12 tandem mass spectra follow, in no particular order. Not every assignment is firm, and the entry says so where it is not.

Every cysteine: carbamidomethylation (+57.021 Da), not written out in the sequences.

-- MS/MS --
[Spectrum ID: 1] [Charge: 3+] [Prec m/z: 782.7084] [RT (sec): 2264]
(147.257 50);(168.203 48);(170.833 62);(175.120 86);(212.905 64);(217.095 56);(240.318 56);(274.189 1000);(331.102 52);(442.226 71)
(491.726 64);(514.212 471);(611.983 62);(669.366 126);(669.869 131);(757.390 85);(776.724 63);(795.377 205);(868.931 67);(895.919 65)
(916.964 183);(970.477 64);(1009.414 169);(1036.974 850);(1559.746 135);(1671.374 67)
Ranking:
1) [Gln->pyro-Glu]-QMRDPPEGDVIRPDAEPADVR | 0.90
Matched intensity: 76% | Species: Trichoplusia ni | Order not shown by the fragments: Q1-D4, P5-D9, V10-D14, A15-D19
Annotation: {"y2": 274.189, "b19++": 1036.974, "b4": 514.212, "b14++": 795.377, "y17++": 916.964, "b9": 1009.414, "y12++ isotope": 669.869, "y12++": 669.366, "y1": 175.120, "y7": 757.390}

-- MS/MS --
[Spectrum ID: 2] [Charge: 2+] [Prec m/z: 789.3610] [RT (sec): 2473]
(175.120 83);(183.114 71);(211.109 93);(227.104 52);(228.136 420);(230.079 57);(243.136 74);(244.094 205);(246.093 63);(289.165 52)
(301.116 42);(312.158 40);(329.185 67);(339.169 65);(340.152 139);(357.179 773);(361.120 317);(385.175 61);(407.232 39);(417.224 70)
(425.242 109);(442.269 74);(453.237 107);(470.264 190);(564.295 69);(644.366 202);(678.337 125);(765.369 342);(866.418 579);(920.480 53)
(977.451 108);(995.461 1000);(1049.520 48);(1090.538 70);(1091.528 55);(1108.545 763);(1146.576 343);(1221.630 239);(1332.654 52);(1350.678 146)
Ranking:
1) MNDAPEFEPASELK | 0.90
Matched intensity: 14% | Species: Trichoplusia ni | Order not shown by the fragments: M1-N2, F7-E8, P9-K14
Annotation: {"y10": 1146.576, "b3": 361.120, "y6": 644.366, "b2": 246.093, "y8": 920.480, "y9": 1049.520}

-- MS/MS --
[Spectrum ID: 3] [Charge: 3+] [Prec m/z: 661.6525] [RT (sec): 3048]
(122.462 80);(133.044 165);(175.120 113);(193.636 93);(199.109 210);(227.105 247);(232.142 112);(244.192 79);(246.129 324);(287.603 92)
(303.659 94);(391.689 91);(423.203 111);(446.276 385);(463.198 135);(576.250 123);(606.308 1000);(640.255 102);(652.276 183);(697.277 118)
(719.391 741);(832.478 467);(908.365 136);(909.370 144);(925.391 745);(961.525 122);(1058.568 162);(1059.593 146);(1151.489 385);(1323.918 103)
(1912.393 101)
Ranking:
1) CIDNHGLDPELLCTLGR | 0.99
Matched intensity: 86% | Species: Trichoplusia ni | Order not shown by the fragments: C1-H5, L7-D8, T14-L15
Annotation: {"y5": 606.308, "b8": 925.391, "y6": 719.391, "y7": 832.478, "y4": 446.276, "b10": 1151.489, "a2": 246.129, "PE internal": 227.105, "PE-CO internal": 199.109, "a1": 133.044, "y9": 1058.568, "b8-NH3 isotope": 909.370, "b8-NH3": 908.365, "b8++": 463.198, "b10++": 576.250, "y8": 961.525, "b6": 697.277, "y1": 175.120, "y2": 232.142, "HGLD internal": 423.203, "b5": 640.255, "y5++": 303.659}

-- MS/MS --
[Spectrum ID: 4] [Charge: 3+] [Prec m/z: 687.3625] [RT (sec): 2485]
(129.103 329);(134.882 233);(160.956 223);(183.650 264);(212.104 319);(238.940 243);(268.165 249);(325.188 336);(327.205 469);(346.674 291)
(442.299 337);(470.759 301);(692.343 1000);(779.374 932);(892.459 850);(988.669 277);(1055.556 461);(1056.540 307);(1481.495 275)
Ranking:
1) VGKETVETPNILSPQEYR | 0.60
Annotation: {"y5": 692.343, "y6": 779.374, "y7": 892.459, "b10": 1055.556, "PNI internal": 325.188, "a2": 129.103, "PN internal": 212.104, "y5++": 346.674, "b3-NH3": 268.165}

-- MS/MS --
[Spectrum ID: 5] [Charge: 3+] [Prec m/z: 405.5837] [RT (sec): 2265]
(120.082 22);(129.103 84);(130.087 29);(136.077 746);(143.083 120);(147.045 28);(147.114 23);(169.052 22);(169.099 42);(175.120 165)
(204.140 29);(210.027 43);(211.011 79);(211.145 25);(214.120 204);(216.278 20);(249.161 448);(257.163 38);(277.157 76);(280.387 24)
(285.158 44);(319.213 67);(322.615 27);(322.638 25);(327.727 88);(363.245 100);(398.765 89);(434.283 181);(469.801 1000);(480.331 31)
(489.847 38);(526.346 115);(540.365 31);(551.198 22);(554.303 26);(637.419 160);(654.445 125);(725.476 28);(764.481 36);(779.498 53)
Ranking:
1) YIAAAAPLLRR | 0.99
Matched intensity: 87% | Species: Trichoplusia ni | Order not shown by the fragments: P7-R10
Annotation: {"y9++": 469.801, "imm Y": 136.077, "a2": 249.161, "AAA internal": 214.120, "y8++": 434.283, "y1": 175.120, "y5-NH3": 637.419, "y5": 654.445, "AA internal": 143.083, "y10++": 526.346, "y6++": 363.245, "y7++": 398.765, "y5++": 327.727, "b2": 277.157, "y5-NH3++": 319.213, "y7-NH3": 779.498, "AAAA internal": 285.158, "AP internal": 169.099, "PLLR internal": 480.331, "y4-NH3": 540.365, "y6": 725.476, "PL internal": 211.145}

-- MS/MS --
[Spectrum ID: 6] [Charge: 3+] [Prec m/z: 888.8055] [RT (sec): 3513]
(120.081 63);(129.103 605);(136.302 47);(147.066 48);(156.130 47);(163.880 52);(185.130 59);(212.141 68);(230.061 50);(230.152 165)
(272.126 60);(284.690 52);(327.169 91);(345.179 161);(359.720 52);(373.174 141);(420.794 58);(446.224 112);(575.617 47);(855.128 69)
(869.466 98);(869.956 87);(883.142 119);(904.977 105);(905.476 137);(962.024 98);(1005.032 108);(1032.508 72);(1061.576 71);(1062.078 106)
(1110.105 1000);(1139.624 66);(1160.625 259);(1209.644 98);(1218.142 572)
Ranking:
1) TKDTPLSLACSGGRYEVVELILSR | 0.90
Matched intensity: 67% | Species: Trichoplusia ni | Order not shown by the fragments: S7-L8, C10-E19, L20-R24
Annotation: {"y20++": 1110.105, "y22++": 1218.142, "y21++": 1160.625, "b2": 230.152, "b3": 345.179, "y16++ isotope": 905.476, "precursor-NH3+++": 883.142, "b4": 446.224, "y18++": 1005.032, "y19++ isotope": 1062.078, "y16++": 904.977, "y15++": 869.466, "b3-H2O": 327.169, "b19++": 1032.508, "y19++": 1061.576, "y23+++": 855.128, "b2-H2O": 212.141, "LA internal": 185.130}

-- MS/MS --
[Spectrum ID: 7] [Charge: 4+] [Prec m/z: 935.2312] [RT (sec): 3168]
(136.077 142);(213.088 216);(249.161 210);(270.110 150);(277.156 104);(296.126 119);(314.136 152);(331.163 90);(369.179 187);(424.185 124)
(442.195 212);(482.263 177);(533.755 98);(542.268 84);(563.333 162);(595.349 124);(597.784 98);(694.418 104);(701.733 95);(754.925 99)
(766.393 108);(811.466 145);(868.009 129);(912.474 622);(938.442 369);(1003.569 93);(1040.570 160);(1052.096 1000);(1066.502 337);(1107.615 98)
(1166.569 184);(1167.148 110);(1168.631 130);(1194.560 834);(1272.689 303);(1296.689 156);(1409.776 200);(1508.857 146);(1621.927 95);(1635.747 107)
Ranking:
1) IYFRGEGDQQPDTQPGDVIIVLQQKPHDIFQR | 0.99
Matched intensity: 92% | Species: Trichoplusia ni | Order not shown by the fragments: I1-Y2, F3-E6, G7-D8, P11-Q14, G16-V18, P26-D28, I29-R32
Annotation: {"y18++": 1052.096, "b10": 1194.560, "y7": 912.474, "b8": 938.442, "b9": 1066.502, "y22++": 1272.689, "PD internal": 213.088, "QPDT internal": 442.195, "a2": 249.161, "y11": 1409.776, "PGDV internal": 369.179, "a10": 1166.569, "PGDVI internal": 482.263, "y4": 563.333, "y8": 1040.570, "y10": 1296.689, "PDT internal": 314.136, "PGD internal": 270.110, "y13++": 811.466, "imm Y": 136.077, "y9": 1168.631, "y14++": 868.009, "PGDVII internal": 595.349, "PDT-H2O internal": 296.126, "b6": 766.393, "b14": 1635.747, "b2": 277.156, "y12++": 754.925, "b10++": 597.784, "y19-NH3++": 1107.615, "b9++": 533.755, "y18+++": 701.733, "y13": 1621.927, "y17++": 1003.569}

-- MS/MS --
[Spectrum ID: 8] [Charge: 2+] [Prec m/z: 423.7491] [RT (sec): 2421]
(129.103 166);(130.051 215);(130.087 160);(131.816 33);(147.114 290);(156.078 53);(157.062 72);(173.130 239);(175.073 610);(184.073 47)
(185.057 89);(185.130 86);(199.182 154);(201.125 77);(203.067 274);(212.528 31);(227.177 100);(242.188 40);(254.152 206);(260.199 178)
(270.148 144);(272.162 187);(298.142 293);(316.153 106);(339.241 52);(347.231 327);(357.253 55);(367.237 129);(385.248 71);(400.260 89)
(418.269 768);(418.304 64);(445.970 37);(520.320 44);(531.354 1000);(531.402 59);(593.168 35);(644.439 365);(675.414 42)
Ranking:
1) DSLIASLK | 0.99
Matched intensity: 81% | Species: Trichoplusia ni | Order not shown by the fragments: D1-S2
Annotation: {"y5": 531.354, "y4": 418.269, "a2": 175.073, "y6": 644.439, "y3": 347.231, "b3-H2O": 298.142, "y1": 147.114, "b2": 203.067, "IAS-H2O internal": 254.152, "IAS internal": 272.162, "y2": 260.199, "y1-H2O": 129.103, "y1-NH3": 130.087, "LI-CO internal": 199.182, "b3": 316.153, "LI internal": 227.177, "y4-H2O": 400.260, "b2-H2O": 185.057, "IA internal": 185.130, "y4-NH3++": 201.125, "SLIA internal": 385.248, "y2-H2O": 242.188}

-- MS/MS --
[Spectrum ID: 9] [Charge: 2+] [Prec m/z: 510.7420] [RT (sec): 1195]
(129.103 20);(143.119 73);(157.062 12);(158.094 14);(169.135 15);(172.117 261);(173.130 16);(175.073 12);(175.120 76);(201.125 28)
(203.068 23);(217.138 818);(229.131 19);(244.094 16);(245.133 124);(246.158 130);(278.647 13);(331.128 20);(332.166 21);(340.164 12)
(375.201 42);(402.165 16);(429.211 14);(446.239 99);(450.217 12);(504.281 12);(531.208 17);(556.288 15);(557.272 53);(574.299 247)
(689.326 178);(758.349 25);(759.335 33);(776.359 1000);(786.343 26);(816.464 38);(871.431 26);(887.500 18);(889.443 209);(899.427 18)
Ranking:
1) MLSDQAEAR | 0.99
Matched intensity: 86% | Species: Trichoplusia ni | Order not shown by the fragments: none
Annotation: {"y7": 776.359, "a2": 217.138, "y5": 574.299, "y8": 889.443, "y6": 689.326, "y2": 246.158, "b2": 245.133, "y4": 446.239, "y1": 175.120, "y5-NH3": 557.272, "y3": 375.201, "y7-NH3": 759.335, "LS internal": 201.125, "y8-H2O": 871.431, "y7-H2O": 758.349, "SD internal": 203.068, "b3": 332.166, "SDQ internal": 331.128, "y2-NH3": 229.131, "DQ internal": 244.094, "SDQA internal": 402.165, "LS-CO internal": 173.130, "y5-H2O": 556.288, "y4-NH3": 429.211, "y1-NH3": 158.094, "y5-H2O++": 278.647, "SD-CO internal": 175.073}

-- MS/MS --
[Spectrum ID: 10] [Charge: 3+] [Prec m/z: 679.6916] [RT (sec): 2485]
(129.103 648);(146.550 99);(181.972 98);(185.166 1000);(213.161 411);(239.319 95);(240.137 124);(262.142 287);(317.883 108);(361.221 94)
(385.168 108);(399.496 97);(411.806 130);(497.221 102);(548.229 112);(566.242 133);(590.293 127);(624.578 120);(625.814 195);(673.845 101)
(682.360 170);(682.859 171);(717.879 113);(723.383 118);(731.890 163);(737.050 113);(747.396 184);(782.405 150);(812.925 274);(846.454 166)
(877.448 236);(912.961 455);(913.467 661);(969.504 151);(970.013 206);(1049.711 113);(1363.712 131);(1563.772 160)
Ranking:
1) VLAENEIDRHLTAIAEKD | 0.90
Matched intensity: 54% | Species: Trichoplusia ni | Order not shown by the fragments: N5-L11, T12-A13, I14-E16, K17-D18
Annotation: {"a2": 185.166, "y16++ isotope": 913.467, "y16++": 912.961, "b2": 213.161, "y2": 262.142, "y14++": 812.925, "y15++": 877.448, "y17++ isotope": 970.013, "y7": 747.396, "y12-NH3++": 682.859, "b13++": 731.890, "y17++": 969.504, "b13-NH3++": 723.383}

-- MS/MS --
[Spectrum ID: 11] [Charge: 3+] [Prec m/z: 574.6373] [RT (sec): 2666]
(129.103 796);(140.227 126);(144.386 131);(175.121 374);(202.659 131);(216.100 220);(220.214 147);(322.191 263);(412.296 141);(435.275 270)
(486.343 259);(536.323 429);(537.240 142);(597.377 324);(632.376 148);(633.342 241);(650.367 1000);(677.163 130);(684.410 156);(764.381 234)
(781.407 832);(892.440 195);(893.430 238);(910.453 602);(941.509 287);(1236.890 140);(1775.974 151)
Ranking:
1) KLGIGQSQEMNTLFR | 0.99
Matched intensity: 72% | Species: Trichoplusia ni | Order not shown by the fragments: K1-I4, G5-Q6
Annotation: {"y5": 650.367, "y6": 781.407, "y7": 910.453, "y4": 536.323, "y1": 175.121, "b6": 597.377, "b9": 941.509, "y3": 435.275, "y2": 322.191, "y5-NH3": 633.342, "y7-NH3": 893.430, "y6-NH3": 764.381, "QS internal": 216.100, "y7-H2O": 892.440, "b7": 684.410, "b4": 412.296}

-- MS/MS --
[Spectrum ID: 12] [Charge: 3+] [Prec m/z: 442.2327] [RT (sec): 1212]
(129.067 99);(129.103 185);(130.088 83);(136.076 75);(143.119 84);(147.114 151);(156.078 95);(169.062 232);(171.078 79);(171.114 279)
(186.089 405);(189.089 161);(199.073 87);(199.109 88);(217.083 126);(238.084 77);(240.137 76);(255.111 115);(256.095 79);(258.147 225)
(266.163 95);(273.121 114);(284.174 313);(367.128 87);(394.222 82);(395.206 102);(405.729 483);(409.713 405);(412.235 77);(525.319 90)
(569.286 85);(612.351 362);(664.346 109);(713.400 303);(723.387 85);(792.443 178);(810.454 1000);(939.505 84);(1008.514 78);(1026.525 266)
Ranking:
1) LGQSEPTSLQHK | 0.99
Matched intensity: 79% | Species: Trichoplusia ni | Order not shown by the fragments: L1-G2
Annotation: {"y7": 810.454, "y7++": 405.729, "GQ internal": 186.089, "y5": 612.351, "y2": 284.174, "y6": 713.400, "b2": 171.114, "y9": 1026.525, "y1-H2O": 129.103, "y7-H2O": 792.443, "TS internal": 189.089, "y1": 147.114, "SE internal": 217.083, "GQS-H2O internal": 255.111, "GQS internal": 273.121, "PTSLQH internal": 664.346, "y3-NH3": 395.206, "y2-H2O": 266.163, "y4": 525.319, "PT internal": 199.109, "SE-H2O internal": 199.073, "y10-NH3++": 569.286, "a2": 143.119, "y8": 939.505, "y1-NH3": 130.088, "y3-H2O": 394.222, "TS-H2O internal": 171.078, "y9-H2O": 1008.514, "y3": 412.235}

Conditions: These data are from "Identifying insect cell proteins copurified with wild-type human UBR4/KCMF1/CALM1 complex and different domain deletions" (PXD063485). Species of origin: Trichoplusia ni. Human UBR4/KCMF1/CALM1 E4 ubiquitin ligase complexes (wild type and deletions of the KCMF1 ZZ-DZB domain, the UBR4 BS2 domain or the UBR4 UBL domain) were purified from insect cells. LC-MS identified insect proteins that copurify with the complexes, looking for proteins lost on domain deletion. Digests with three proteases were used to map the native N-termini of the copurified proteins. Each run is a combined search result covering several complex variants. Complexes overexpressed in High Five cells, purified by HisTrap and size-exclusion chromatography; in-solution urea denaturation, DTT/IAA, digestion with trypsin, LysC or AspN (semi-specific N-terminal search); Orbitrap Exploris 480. Experimental condition: strain: High Five cells; material: purified recombinant human UBR4/KCMF1/CALM1 complex with copurified insect proteins; extract: HisTrap affinity and size-exclusion purification. Digestion of the proteins employed trypsin. Measured on Orbitrap Exploris 480 (HCD).